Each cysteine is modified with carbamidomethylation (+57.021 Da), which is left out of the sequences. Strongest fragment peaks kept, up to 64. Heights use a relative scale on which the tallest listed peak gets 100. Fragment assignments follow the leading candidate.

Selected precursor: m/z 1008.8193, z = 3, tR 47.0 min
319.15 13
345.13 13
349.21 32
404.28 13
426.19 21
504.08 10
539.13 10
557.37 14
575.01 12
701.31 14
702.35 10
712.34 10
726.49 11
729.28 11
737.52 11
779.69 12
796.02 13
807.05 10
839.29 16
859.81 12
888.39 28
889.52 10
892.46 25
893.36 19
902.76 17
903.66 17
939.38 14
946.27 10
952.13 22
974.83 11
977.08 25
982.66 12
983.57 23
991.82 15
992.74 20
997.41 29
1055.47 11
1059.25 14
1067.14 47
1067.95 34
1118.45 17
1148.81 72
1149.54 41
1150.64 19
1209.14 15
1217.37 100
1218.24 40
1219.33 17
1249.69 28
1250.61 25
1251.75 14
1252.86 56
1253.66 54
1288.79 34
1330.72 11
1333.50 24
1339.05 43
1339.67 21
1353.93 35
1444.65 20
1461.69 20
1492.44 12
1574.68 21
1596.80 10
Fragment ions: 349.21 y3+ +SSR, 726.49 y6+ +VYD, 1055.47 y9+ +SIE, 1249.69 y11+ +PP, 796.02 y14++ +GQR, 839.29 y15++ +S, 903.66 y16++ +Q, 1067.14 y19++ +QAQ, 1148.81 y20++ +Y, 1217.37 y21++ +H, 1252.86 y22++ +A, 1353.93 y24++ +MA, 952.13 y25+++ +F, 319.15 b3+ +NGF, 729.28 b7+, 892.46 b8+ +Y, 888.39 b16++, 1339.05 b24++, 712.34 b7-NH3+, 737.52 b14-H2O++, 1250.61 y11+ iso1
Shortlist:
- NGFMAAHYQAQQSGQRPPSIEVYDSSR, probability 90%
Molecular formula: C129H194N40O43S
Monoisotopic mass: 3023.3944 Da
Precursor error: +13.8 ppm
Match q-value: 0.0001
Residues the ladder does not order: N1-G2, M4-A5, Q9-Q11, G14-R16, S19-E21, V22-D24, S25-R27

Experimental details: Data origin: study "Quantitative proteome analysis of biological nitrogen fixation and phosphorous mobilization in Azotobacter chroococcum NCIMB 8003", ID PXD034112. The sample: organism: Azotobacter chroococcum; strain: NCIMB 8003; material: cells. The peptides come from proteins digested with trypsin. Fragmentation was carried out by CID, with Orbitrap Fusion as the instrument. Fragment m/z values are accurate only to about 0.5.